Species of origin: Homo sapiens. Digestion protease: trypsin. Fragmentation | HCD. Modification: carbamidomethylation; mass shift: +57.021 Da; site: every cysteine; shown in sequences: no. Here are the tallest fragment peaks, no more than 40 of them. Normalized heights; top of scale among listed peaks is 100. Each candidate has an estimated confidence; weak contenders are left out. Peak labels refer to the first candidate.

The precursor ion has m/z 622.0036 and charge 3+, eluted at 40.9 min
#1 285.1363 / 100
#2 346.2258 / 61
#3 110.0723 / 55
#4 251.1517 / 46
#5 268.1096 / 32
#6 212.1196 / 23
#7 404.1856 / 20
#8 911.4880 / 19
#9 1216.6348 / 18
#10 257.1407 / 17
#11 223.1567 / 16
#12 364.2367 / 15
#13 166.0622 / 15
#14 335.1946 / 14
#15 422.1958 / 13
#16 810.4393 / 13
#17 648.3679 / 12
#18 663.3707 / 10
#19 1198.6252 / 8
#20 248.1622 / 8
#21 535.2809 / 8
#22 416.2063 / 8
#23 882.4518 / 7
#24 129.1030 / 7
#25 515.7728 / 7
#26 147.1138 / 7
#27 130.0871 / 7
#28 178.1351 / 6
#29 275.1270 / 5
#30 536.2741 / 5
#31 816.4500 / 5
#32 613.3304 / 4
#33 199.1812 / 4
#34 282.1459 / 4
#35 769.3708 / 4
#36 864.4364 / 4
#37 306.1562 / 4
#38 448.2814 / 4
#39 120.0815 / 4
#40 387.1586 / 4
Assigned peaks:
y1 147.11
y2 248.16
y3 335.19
y4 448.28
y6 663.37
y7 810.44
y8 911.49
y11 1216.63
b2 285.14
b3 422.20
b4 535.28
b5 648.37
b7 816.45
y1-H2O 129.10
y1-NH3 130.09
y9-H2O++ 515.77
y11-H2O 1198.63
b3-H2O 404.19
a2 257.14
int. HL-CO 223.16
int. HL 251.15
int. HH 275.13
int. PAH 306.16
int. HLI 364.24
H immonium 110.07
F immonium 120.08
Interpretation: FHHLIPAHTFTNISTK
Conf.: almost certain, 99%
Modified residues: none
Precursor mass error: +5.3 ppm
Backbone bonds with an ion: 12 of 15
From protein: Endonuclease/exonuclease/phosphatase family domain-containing protein 1 (EEPD1, Q7L9B9)
Protein's organism: Homo sapiens
Residues the ladder does not order: F1-H2, P6-A7, T11-N12